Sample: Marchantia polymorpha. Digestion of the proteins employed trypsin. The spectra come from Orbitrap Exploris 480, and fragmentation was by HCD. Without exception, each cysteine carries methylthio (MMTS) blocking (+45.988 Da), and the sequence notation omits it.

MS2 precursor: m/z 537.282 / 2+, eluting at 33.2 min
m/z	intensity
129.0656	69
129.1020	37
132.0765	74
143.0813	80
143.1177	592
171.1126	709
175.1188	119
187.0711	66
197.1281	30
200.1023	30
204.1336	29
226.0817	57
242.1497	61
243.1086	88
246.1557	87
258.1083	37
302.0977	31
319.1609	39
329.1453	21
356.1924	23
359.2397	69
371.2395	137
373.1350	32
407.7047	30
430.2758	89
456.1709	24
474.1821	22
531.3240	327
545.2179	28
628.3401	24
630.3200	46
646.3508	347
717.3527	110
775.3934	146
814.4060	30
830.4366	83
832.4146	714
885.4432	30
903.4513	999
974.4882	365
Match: VAAGEDTAIAR (almost certain)
Molecular formula: C44H76N14O17; Monoisotopic mass: 1072.5513 Da; Explained intensity: 86%; Cleavages seen: 10 of 10; Precursor neutral mass: 1072.549 Da
Fragment matches:
- AG internal, 129.0656
- AA internal, 143.0813
- a2, 143.1177
- b2, 171.1126
- y1, 175.1188
- GE internal, 187.0711
- AAG internal, 200.1023
- b3, 242.1497
- y2, 246.1557
- AGE internal, 258.1083
- GED internal, 302.0977
- AAGE internal, 329.1453
- y3, 359.2397
- AGED internal, 373.1350
- y8-H2O++, 407.7047
- y4, 430.2758
- y5, 531.3240
- y6-H2O, 628.3401
- y6, 646.3508
- y7, 775.3934
- y8-H2O, 814.4060
- y8, 832.4146
- y9-H2O, 885.4432
- y9, 903.4513
- y10, 974.4882